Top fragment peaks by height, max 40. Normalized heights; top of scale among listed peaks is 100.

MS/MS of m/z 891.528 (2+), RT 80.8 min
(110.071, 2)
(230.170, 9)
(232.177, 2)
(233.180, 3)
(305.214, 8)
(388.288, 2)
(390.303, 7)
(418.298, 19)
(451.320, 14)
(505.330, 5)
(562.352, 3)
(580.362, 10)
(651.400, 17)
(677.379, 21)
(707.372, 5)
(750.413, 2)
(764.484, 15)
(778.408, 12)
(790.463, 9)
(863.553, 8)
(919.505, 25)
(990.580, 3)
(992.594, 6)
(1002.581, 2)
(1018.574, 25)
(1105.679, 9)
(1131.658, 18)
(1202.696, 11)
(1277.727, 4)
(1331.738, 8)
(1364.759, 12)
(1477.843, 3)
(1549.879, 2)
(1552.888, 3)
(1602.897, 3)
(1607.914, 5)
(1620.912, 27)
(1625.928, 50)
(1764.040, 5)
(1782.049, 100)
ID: [TMTpro]-ISGDLEVLAEK[TMTpro]
Match probability: 99%
Alternatives: none
Modified residues: a TMTpro tag on the N-terminus and a TMTpro tag on K11 | Elemental formula: C67[13C]14H138N14[15N]4O25 | Calculated monoisotopic mass: 1781.0432 Da | Share of listed intensity explained: 72% | Cleavages seen: 10 of 10 | Measured neutral mass: 1781.041 Da
Assigned peaks: 305.214 (cleaved tag), 390.303 (a1), 418.298 (b1), 451.320 (y1), 505.330 (b2), 562.352 (b3), 580.362 (y2), 651.400 (y3), 677.379 (b4), 764.484 (y4), 790.463 (b5), 863.553 (y5), 919.505 (b6), 990.580 (a7), 992.594 (y6), 1018.574 (b7), 1105.679 (y7), 1131.658 (b8), 1202.696 (b9), 1277.727 (y9), 1331.738 (b10), 1364.759 (y10), 1782.049 (prec)

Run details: The sample analysed here came from Rattus norvegicus. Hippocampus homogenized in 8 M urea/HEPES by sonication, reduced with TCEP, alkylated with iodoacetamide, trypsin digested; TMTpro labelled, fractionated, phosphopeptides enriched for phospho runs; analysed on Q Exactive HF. Sample details: material: hippocampus; time: young adult (8 weeks old at start); tmt mix: ethanol gavage and water gavage rats; fraction: 23. For digestion, trypsin was used. MS instrument: Q Exactive HF.